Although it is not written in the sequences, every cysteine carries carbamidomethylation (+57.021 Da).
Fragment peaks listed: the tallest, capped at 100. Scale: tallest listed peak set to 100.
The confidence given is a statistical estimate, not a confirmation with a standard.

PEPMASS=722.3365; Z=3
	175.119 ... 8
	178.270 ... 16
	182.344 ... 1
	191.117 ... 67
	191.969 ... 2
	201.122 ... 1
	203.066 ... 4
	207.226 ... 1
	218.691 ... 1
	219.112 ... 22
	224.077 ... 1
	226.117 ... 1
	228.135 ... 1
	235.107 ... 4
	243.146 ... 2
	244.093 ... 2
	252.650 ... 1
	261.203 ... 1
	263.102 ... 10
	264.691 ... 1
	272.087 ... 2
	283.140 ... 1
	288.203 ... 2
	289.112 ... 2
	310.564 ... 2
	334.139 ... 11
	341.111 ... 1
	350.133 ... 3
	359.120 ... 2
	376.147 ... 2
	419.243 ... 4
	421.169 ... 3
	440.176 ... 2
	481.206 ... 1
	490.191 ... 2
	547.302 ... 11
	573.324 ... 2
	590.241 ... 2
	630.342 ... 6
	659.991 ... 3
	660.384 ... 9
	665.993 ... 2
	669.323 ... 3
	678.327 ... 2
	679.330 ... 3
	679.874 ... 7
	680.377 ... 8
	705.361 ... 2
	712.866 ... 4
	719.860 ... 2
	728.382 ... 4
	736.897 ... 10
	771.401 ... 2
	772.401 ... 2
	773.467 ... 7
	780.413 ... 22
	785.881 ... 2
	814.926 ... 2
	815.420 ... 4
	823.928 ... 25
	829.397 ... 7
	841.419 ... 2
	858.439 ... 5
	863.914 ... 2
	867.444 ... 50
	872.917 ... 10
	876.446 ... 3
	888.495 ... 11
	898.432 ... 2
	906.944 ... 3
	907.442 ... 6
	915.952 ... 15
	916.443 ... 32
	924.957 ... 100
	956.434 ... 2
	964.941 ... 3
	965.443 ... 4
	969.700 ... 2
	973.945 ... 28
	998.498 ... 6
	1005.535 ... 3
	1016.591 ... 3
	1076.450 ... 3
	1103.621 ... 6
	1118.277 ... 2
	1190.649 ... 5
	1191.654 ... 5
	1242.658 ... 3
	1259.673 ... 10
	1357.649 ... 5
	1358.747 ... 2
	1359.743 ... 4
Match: AFDSSSNVS(+79.97)SSKDLLQMLR
Assignment confidence: fairly confident
Runners-up: AFDSSSNVSS(+79.97)SKDLLQMLR, doubtful
The doubt is over which residue is modified.
Elemental formula: C87H146N25O35PS
Error: +0.2 ppm
Bond coverage: 16 of 18
Order not fixed by the main ion series: A1-F2, N7-V8
Annotation under the best match: 175.119 -> y1, 191.117 -> a2, 203.066 -> int DS, 219.112 -> b2, 235.107 -> int FD-CO, 263.102 -> int FD, 288.203 -> y2, 289.112 -> int SSN, 334.139 -> b3, 350.133 -> int FDS, 376.147 -> int SSSN, 419.243 -> y3, 421.169 -> b4, 490.191 -> b5-H2O, 547.302 -> y4, 630.342 -> y11-H3PO4 2+, 660.384 -> y5, 679.330 -> y11 2+, 679.874 -> y12-H3PO4 2+, 680.377 -> y12-H3PO4 2+ M+1, 719.860 -> y12-H2O 2+, 736.897 -> y13-H3PO4 2+, 773.467 -> y6, 780.413 -> y14-H3PO4 2+, 785.881 -> y13 2+, 823.928 -> y15-H3PO4 2+, 829.397 -> y14 2+, 863.914 -> y15-H2O 2+, 867.444 -> y16-H3PO4 2+, 872.917 -> y15 2+, 888.495 -> y7, 916.443 -> y16 2+, 924.957 -> y17-H3PO4 2+, 964.941 -> y17-H2O 2+, 965.443 -> y17-NH3 2+, 973.945 -> y17 2+, 998.498 -> y18-H3PO4 2+, 1016.591 -> y8, 1103.621 -> y9, 1190.649 -> y10, 1191.654 -> y10 M+1, 1259.673 -> y11-H3PO4, 1357.649 -> y11, 1358.747 -> y12-H3PO4

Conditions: Species in the dataset: Saccharomyces cerevisiae and Homo sapiens. The mass spectrometer was Orbitrap Fusion Lumos.